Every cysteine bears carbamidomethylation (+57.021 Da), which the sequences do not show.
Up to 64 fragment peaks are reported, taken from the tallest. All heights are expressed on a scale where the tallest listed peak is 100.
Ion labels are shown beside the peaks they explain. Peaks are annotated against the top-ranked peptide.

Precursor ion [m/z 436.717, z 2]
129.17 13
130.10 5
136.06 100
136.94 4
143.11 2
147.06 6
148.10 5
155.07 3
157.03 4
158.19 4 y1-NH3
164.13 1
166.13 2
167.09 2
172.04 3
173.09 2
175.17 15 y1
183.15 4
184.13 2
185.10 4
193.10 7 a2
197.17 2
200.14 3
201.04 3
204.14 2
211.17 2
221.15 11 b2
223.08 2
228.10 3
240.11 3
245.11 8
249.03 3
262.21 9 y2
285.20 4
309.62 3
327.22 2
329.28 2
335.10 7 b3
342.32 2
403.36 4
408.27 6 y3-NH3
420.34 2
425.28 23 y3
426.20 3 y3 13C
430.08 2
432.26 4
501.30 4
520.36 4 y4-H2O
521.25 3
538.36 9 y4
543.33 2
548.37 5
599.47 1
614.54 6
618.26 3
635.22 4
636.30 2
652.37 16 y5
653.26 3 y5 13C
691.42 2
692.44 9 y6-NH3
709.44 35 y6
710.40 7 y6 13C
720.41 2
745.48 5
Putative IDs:
* YGNIYSR - near certain
Modified residues: none
Elemental formula: C39H57N11O12
Calculated mass: 871.4188 Da
Organism: Mycolicibacterium smegmatis
Order not fixed by the main ion series: none

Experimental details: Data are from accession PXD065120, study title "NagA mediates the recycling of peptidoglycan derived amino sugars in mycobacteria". The sample was prepared from Mycolicibacterium smegmatis. Recorded for this sample: material: whole cells; medium: Middlebrook 7H9; time: mid-exponential phase (OD600 0.8); genotype: wild type. The protein sample was treated with trypsin for digestion. Run on Orbitrap Fusion. Low-resolution MS/MS; allow 0.5 m/z on fragment masses.